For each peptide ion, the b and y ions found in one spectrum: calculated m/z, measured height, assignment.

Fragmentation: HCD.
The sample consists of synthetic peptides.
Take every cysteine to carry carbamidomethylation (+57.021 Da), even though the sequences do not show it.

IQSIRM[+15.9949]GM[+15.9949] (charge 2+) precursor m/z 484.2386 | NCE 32
(166.053 25) <y1>
(223.075 4) <y2>
(242.150 33) <b2>
(329.182 7) <b3>
(370.110 4) <y3>
(427.697 3) <y7^2+>
(526.211 17) <y4>
(639.295 11) <y5>
(726.327 100) <y6>
(802.424 5) <b7>
(854.386 20) <y7>

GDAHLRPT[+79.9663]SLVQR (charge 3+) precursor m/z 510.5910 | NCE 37
(173.056 50) <b2>
(175.119 92) <y1>
(244.093 8) <b3>
(303.178 43) <y2>
(325.672 44) <b6^2+>
(381.152 34) <b4>
(402.246 67) <y3>
(494.236 7) <b5>
(515.330 48) <y4>
(518.769 15) <y8^2+>
(575.311 63) <y9^2+>
(602.362 100) <y5>
(643.840 22) <y10^2+>
(650.337 12) <b6>
(679.359 12) <y11^2+>

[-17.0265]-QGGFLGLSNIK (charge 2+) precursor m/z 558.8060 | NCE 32
(147.113 9) <y1>
(169.061 1) <b2>
(260.197 7) <y2>
(372.734 2) <y7^2+>
(373.151 41) <b4>
(374.240 6) <y3>
(461.272 24) <y4>
(486.235 9) <b5>
(543.256 14) <b6>
(574.356 12) <y5>
(631.377 100) <y6>
(744.461 23) <y7>

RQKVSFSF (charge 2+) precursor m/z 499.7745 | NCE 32
(166.086 60) <y1>
(253.118 100) <y2>
(256.669 2) <b4^2+>
(285.167 11) <b2>
(300.185 8) <b5^2+>
(373.719 21) <b6^2+>
(400.187 4) <y3>
(413.262 19) <b3>
(417.235 31) <b7^2+>
(487.219 2) <y4>
(512.330 44) <b4>
(599.362 43) <b5>
(714.382 2) <y6>
(746.431 53) <b6>
(833.463 15) <b7>

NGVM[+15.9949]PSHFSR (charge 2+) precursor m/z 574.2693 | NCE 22
(172.072 13) <b2>
(175.119 3) <y1>
(262.151 5) <y2>
(271.140 37) <b3>
(409.219 7) <y3>
(418.175 46) <b4>
(439.203 35) <y7^2+>
(488.737 20) <y8^2+>
(517.248 30) <y9^2+>
(546.278 4) <y4>
(633.310 5) <y5>
(730.363 100) <y6>
(739.319 5) <b7>
(877.398 47) <y7>
(886.388 5) <b8>

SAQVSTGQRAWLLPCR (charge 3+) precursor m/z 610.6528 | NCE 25
(159.076 9) <b2>
(287.135 21) <b3>
(386.203 9) <b4>
(432.202 11) <y3>
(473.235 2) <b5>
(493.754 2) <b10^2+>
(536.298 1) <y8^2+>
(545.286 6) <y4>
(586.794 2) <b11^2+>
(600.327 3) <y9^2+>
(628.838 15) <y10^2+>
(643.336 3) <b12^2+>
(658.370 7) <y5>
(679.362 25) <y11^2+>
(722.878 100) <y12^2+>
(772.412 66) <y13^2+>
(828.420 5) <b15^2+>
(836.441 22) <y14^2+>
(844.450 3) <y6>
(986.501 3) <b10>

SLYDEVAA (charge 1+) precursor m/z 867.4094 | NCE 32
(161.092 8) <y2>
(201.123 100) <b2>
(364.187 30) <b3>
(479.214 65) <b4>
(608.256 58) <b5>
(707.325 12) <b6>

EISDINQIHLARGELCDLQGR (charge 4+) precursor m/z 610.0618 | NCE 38
(175.119 11) <y1>
(232.140 6) <y2>
(243.134 5) <b2>
(360.199 8) <y3>
(473.283 46) <y4>
(508.928 11) <y13^3+>
(546.623 1) <y14^3+>
(588.310 8) <y5>
(589.309 3) <y15^3+>
(602.299 6) <y10^2+>
(627.323 6) <y16^3+>
(637.817 30) <y11^2+>
(665.018 3) <y17^3+>
(693.349 3) <b18^3+>
(694.359 46) <y12^2+>
(703.360 1) <y18^3+>
(732.371 3) <y19^3+>
(748.341 9) <y6>
(762.889 100) <y13^2+>
(800.378 1) <b7>
(819.431 48) <y14^2+>
(861.425 7) <y7>
(883.460 21) <y15^2+>
(940.481 32) <y16^2+>
(990.467 1) <y8>
(997.023 6) <y17^2+>
(1047.489 9) <y9>
(1054.537 2) <y18^2+>

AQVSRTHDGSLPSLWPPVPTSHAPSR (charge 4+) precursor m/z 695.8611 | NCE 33
(175.119 6) <y1>
(200.103 18) <b2>
(284.154 4) <y5^2+>
(299.171 5) <b3>
(327.670 3) <y6^2+>
(359.204 12) <y3>
(378.193 3) <y7^2+>
(382.540 3) <y11^3+>
(426.720 33) <y8^2+>
(430.241 13) <y4>
(448.223 7) <b8^2+>
(476.254 3) <y9^2+>
(476.733 10) <b9^2+>
(520.249 34) <b10^2+>
(524.780 8) <y10^2+>
(542.305 3) <b5>
(567.300 8) <y5>
(573.307 100) <y11^2+>
(576.791 26) <b11^2+>
(578.297 2) <b16^3+>
(581.318 2) <y16^3+>
(625.318 5) <b12^2+>
(643.352 3) <b6>
(654.332 10) <y6>
(666.346 2) <y12^2+>
(668.834 21) <b13^2+>
(725.376 13) <b14^2+>
(755.379 8) <y7>
(780.411 6) <b7>
(814.931 1) <y15^2+>
(818.416 5) <b15^2+>
(852.432 83) <y8>
(866.942 2) <b16^2+>
(895.438 12) <b8>
(951.501 7) <y9>
(1039.492 5) <b10>
(1048.553 36) <y10>
(1107.569 1) <b21^2+>
(1145.606 33) <y11>
(1152.576 20) <b11>
(1331.686 2) <y12>
(1449.745 3) <b14>
(1635.824 1) <b15>

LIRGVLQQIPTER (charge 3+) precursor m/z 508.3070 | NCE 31
(175.119 5) <y1>
(251.635 15) <y4^2+>
(304.162 1) <y2>
(326.729 2) <b6^2+>
(390.758 11) <b7^2+>
(405.209 4) <y3>
(454.787 8) <b8^2+>
(502.262 100) <y4>
(539.366 10) <b5>
(615.346 11) <y5>
(652.450 15) <b6>
(743.405 11) <y6>
(780.509 16) <b7>
(908.568 27) <b8>
(1021.652 3) <b9>

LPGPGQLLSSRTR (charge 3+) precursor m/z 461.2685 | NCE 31
(175.119 4) <y1>
(211.144 4) <b2>
(360.212 1) <y6^2+>
(416.754 3) <y7^2+>
(480.783 3) <y8^2+>
(509.294 12) <y9^2+>
(550.298 1) <b6>
(557.820 46) <y10^2+>
(586.331 100) <y11^2+>
(606.332 1) <y5>
(634.857 43) <y12^2+>
(776.466 2) <b8>

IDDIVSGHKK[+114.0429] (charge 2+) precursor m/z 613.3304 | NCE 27
(229.118 17) <b2>
(261.156 11) <y1>
(344.145 82) <b3>
(385.219 5) <y6^2+>
(389.251 15) <y2>
(441.761 11) <y7^2+>
(457.229 27) <b4>
(499.275 44) <y8^2+>
(526.310 9) <y3>
(556.298 21) <b5>
(556.788 39) <y9^2+>
(583.331 27) <y4>
(643.330 2) <b6>
(670.363 100) <y5>
(769.432 97) <y6>
(837.410 3) <b8>
(882.516 14) <y7>
(965.505 9) <b9>
(997.543 23) <y8>
(1112.569 17) <y9>